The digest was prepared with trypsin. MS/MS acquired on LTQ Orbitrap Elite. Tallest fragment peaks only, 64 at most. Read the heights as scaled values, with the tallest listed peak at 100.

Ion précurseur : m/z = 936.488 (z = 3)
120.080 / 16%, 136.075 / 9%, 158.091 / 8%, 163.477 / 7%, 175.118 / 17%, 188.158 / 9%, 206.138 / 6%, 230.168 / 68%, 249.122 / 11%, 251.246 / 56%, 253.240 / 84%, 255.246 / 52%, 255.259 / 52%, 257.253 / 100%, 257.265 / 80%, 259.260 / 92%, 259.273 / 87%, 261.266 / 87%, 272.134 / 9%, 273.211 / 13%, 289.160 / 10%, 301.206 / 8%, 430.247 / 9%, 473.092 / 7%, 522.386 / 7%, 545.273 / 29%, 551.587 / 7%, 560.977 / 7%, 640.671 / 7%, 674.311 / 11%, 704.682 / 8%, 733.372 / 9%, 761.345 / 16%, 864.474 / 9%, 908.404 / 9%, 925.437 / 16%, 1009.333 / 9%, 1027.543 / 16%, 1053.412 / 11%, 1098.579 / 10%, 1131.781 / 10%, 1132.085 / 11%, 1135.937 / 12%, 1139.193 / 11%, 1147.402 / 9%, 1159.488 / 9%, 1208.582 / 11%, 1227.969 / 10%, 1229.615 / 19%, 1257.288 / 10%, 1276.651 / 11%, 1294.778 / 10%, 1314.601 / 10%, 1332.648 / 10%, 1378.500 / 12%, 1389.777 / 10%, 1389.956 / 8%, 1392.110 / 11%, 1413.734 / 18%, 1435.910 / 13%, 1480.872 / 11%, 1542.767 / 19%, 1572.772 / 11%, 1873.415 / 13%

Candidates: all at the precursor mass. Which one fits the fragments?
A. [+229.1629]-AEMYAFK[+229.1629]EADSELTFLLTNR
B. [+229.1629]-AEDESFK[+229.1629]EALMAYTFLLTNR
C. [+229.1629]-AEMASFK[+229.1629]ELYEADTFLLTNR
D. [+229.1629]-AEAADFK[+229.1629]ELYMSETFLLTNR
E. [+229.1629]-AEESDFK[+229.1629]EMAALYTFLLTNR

Result: B, [+229.1629]-AEDESFK[+229.1629]EALMAYTFLLTNR. The number of matched b and y ions is 4 for A, 14 for B, 4 for C, 5 for D and 8 for E.

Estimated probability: 99%
Fragment assignments: y1 at 175.118, y2 at 289.160, y7 at 864.474, y8 at 1027.543, y9 at 1098.579, y10 at 1229.615, y12 at 1413.734, y13 at 1542.767, y17^2 at 1132.085, b1 at 301.206, b2 at 430.247, b3 at 545.273, b4 at 674.311, b5 at 761.345, b6 at 908.404, b9^2 at 733.372, y1-NH3 at 158.091, y2-NH3 at 272.134, a1 at 273.211, F immonium at 120.080, Y immonium at 136.075, tag ion at 230.168